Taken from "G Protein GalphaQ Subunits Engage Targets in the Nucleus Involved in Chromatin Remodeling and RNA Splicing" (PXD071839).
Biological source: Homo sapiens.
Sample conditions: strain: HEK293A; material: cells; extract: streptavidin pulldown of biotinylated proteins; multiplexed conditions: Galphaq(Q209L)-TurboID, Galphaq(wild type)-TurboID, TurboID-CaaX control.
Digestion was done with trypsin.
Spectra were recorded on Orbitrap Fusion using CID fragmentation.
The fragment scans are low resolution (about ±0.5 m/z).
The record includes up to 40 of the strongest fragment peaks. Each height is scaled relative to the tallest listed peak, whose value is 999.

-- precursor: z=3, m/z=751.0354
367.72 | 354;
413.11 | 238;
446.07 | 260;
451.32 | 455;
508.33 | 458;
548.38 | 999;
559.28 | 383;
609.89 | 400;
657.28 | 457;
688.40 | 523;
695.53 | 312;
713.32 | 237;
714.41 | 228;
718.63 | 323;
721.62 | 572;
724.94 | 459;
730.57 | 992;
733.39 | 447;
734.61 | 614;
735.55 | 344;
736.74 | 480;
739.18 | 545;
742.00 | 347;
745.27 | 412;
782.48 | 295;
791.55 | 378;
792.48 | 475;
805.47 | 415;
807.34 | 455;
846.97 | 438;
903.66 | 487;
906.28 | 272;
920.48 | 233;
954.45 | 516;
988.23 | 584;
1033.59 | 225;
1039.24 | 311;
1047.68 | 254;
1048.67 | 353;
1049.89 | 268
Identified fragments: 446.07 y4, 559.28 y5 +I, 688.40 y6 +E, 413.11 y7 2+ +H, 609.89 y10 2+ +DYD, 724.94 y12 2+ +TE, 1033.59 b6, 782.48 b10 2+, 846.97 b11 2+ +E, 903.66 b12 2+ +I, 1039.24 b15 2+ +TGL, 745.27 prec-H2O 3+
ID: [+304.2071]-YFSTTEDYDHEITGLR, 90%
Modified residues: a TMTpro tag on the N-terminus; Monoisotopic mass: 2250.0765 Da; Error: +3.5 ppm; Matched intensity: 26%; Bonds covered: 7 of 15; Order taken from the database: Y1-T4, T5-E6, D7-D9, T13-L15